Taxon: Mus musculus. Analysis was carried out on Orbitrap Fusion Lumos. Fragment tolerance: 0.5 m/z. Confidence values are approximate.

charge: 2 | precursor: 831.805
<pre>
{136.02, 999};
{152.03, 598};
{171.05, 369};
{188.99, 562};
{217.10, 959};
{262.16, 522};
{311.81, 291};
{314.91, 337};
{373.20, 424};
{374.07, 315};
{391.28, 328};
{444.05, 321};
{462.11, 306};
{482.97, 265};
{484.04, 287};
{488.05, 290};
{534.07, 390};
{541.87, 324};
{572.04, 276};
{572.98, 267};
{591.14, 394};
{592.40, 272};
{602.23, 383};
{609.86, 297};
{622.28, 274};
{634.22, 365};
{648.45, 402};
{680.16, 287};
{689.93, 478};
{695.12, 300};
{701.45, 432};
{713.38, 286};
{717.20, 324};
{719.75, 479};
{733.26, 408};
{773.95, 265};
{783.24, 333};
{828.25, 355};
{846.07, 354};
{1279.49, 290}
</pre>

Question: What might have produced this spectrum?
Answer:
1. TDTSDAQEDS(ph)AAEDK - 0.99

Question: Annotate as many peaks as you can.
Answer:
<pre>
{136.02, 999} [?];
{152.03, 598} [?];
{171.05, 369} [?];
{188.99, 562} [a2];
{217.10, 959} [b2];
{262.16, 522} [y2];
{311.81, 291} [?];
{314.91, 337} [?];
{373.20, 424} [?];
{374.07, 315} [?];
{391.28, 328} [y3];
{444.05, 321} [?];
{462.11, 306} [y4];
{482.97, 265} [?];
{484.04, 287} [?];
{488.05, 290} [y9-98^2];
{534.07, 390} [?];
{541.87, 324} [?];
{572.04, 276} [y10^2];
{572.98, 267} [?];
{591.14, 394} [b6];
{592.40, 272} [?];
{602.23, 383} [y6-98];
{609.86, 297} [?];
{622.28, 274} [?];
{634.22, 365} [?];
{648.45, 402} [?];
{680.16, 287} [?];
{689.93, 478} [?];
{695.12, 300} [?];
{701.45, 432} [?];
{713.38, 286} [?];
{717.20, 324} [y7-98];
{719.75, 479} [?];
{733.26, 408} [?];
{773.95, 265} [?];
{783.24, 333} [precursor-98^2];
{828.25, 355} [?];
{846.07, 354} [?];
{1279.49, 290} [?]
</pre>